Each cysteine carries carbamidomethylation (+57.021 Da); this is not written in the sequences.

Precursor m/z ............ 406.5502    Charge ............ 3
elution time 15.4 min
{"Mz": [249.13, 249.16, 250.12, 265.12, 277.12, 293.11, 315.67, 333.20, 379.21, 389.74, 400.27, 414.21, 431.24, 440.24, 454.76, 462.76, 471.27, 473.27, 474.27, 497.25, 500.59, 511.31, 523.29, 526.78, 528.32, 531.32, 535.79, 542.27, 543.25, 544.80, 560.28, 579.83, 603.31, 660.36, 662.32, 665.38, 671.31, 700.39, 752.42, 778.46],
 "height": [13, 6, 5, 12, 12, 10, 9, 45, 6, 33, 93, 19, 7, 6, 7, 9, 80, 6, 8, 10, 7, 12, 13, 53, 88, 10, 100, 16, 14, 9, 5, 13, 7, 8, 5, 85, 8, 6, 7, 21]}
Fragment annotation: 400.27 y3 +PKR, 528.32 y4 +Q, 665.38 y5 +H, 333.20 y5^2, 778.46 y6 +L, 389.74 y6^2, 471.27 y7^2 +Y, 535.79 y8^2 +E, 277.12 b2 +FE, 462.76 y7-NH3^2, 526.78 y8-H2O^2, 249.13 a2, 265.12 internal EY-CO, 293.11 internal EY, 379.21 internal LHQ, 414.21 internal YLH, 542.27 internal YLHQ, 543.25 internal EYLH
Candidates, best first:
1. FEYLHQPKR | high
Modifications: none
Theoretical neutral mass: 1216.6353 Da
Mass error: -5.3 ppm
Intensity explained: 80%
Cleavages seen: 6 of 8
Observed mass: 1216.629 Da
Residues the ladder does not order: P7-R9

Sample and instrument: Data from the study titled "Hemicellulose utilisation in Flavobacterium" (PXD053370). Species: Flavobacterium sp. F52. Sample conditions: material: whole cells; medium: minimal A medium with glucose. Enzymatic digestion was performed using trypsin. Measured on Orbitrap Fusion.